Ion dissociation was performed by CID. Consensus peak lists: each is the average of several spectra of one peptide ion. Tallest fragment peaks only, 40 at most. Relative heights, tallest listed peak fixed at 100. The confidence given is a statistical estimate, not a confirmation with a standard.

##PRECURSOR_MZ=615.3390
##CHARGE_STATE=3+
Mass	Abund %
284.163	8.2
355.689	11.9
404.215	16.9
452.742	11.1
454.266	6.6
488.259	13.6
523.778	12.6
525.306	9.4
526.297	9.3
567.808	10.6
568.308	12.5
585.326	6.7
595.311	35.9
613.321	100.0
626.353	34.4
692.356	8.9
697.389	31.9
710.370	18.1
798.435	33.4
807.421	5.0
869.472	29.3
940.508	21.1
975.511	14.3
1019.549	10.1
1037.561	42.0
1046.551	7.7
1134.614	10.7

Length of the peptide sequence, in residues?
It contains 20 residues.

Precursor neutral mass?
1842.995 Da, obtained as 3 × (m/z − 1.00728).

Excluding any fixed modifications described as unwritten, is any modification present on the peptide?
No, nothing to report.

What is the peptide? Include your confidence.
KPVGSGSPPPAATATAVAHK [near certain, 99%]

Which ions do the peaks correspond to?
355.689 b(8)²⁺; 404.215 b(9)²⁺; 452.742 b(10)²⁺; 454.266 y(4); 488.259 b(11)²⁺; 523.778 b(12)²⁺; 525.306 y(5); 526.297 b(6); 567.808 y(12)²⁺; 568.308 y(12)²⁺ isotope; 585.326 a(7); 595.311 b(7)-H2O; 613.321 b(7); 626.353 y(6); 692.356 b(8)-H2O; 697.389 y(7); 710.370 b(8); 798.435 y(8); 807.421 b(9); 869.472 y(9); 940.508 y(10); 975.511 b(11); 1019.549 y(11)-H2O; 1037.561 y(11); 1046.551 b(12); 1134.614 y(12)

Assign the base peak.
m/z 613.321 is b(7): the first 7 residues (KPVGSGS), charge 1+.

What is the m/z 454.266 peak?
You are looking at y(4) at m/z 454.266, which corresponds to the last 4 residues (VAHK), charge 1+.

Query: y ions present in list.
y4, y5, y6, y7, y8, y9, y10, y11 and y12.

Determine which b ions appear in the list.
b6, b7, b8, b9, b10, b11 and b12.